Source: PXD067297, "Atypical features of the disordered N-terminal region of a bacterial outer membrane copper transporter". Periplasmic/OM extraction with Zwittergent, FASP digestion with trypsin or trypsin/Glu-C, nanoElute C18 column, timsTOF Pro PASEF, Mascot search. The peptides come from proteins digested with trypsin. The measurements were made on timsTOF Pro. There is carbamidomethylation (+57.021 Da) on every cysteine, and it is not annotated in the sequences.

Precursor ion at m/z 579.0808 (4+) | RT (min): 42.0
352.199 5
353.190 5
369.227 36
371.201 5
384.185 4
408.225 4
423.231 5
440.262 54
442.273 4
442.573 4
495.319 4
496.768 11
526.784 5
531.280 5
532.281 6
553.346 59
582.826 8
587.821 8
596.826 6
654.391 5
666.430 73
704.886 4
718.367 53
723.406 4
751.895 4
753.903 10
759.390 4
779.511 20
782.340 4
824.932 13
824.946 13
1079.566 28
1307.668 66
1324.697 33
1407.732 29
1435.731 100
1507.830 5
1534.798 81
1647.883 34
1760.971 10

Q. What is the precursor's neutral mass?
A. The value is 2312.294 Da, the product of (m/z − 1.00728) and 4.

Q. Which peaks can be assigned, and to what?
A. 369.227 y3, 440.262 y4, 553.346 y5, 666.430 y6, 779.511 y7, 371.201 b3, 654.391 b6, 496.768 b9^2, 1079.566 b10, 596.826 b11^2, 1307.668 b12, 1435.731 b13, 718.367 b13^2, 1534.798 b14, 1647.883 b15, 1760.971 b16, 352.199 y3-NH3, 423.231 y4-NH3, 353.190 b3-H2O, 531.280 b10-H2O^2, 587.821 b11-H2O^2, 759.390 b14-NH3^2, 1407.732 a13

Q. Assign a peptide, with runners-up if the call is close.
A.
1) RVDAVISHNSIDQVILIAPPR | almost certain

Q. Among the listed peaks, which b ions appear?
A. b3, b6, b9, b10, b11, b12, b13, b14, b15 and b16.

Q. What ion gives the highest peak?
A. m/z: 1435.731 | Ion: b13 | Description: the first 13 residues (RVDAVISHNSIDQ), charge 1+

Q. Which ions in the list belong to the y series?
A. y3, y4, y5, y6 and y7.

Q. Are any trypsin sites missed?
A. No cut occurred after R1, so the count is 1.